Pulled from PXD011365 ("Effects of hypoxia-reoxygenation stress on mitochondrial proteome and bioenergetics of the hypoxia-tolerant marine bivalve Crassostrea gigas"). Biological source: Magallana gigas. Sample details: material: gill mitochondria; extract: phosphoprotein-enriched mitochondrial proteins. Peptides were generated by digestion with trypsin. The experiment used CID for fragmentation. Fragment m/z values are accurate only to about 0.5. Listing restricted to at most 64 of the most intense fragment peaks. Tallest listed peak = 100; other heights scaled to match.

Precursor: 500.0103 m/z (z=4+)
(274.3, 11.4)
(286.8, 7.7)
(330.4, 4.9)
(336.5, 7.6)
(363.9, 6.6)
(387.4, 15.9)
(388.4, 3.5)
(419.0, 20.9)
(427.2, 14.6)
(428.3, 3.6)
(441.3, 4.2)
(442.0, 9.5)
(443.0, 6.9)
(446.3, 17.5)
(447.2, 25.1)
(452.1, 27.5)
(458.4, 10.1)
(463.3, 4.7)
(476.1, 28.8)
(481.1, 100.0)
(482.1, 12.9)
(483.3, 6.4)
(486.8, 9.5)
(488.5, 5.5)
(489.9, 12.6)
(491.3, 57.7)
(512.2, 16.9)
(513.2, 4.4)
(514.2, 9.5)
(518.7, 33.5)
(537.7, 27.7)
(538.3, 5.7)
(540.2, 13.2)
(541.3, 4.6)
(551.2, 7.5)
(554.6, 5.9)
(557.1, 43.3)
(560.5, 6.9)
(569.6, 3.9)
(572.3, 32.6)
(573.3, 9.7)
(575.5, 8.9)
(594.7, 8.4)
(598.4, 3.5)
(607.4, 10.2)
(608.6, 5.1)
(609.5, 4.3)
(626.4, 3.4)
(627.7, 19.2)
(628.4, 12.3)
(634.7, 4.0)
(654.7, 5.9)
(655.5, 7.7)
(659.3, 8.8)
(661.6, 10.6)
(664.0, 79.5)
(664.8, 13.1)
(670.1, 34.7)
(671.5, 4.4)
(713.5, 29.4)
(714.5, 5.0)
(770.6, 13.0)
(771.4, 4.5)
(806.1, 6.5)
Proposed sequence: HSDDGFPVRDSIVNAIVR
Estimated confidence: high
Modifications: none | Precursor neutral mass: 1996.012 Da | Residues whose order the peaks leave open: H1-G5, P7-S11, V17-R18
Peak annotations: 274.3 = y2, 387.4 = y3, 458.4 = y4, 572.3 = y5, 671.5 = y6, 670.1 = y12(2+), 447.2 = y12(3+), 512.2 = b5, 659.3 = b6, 607.4 = b11(2+), 664.0 = b12(2+), 713.5 = b13(2+), 770.6 = b14(2+), 514.2 = b14(3+), 806.1 = b15(2+), 388.4 = y3 iso1, 513.2 = b5 iso1, 573.3 = y5 iso1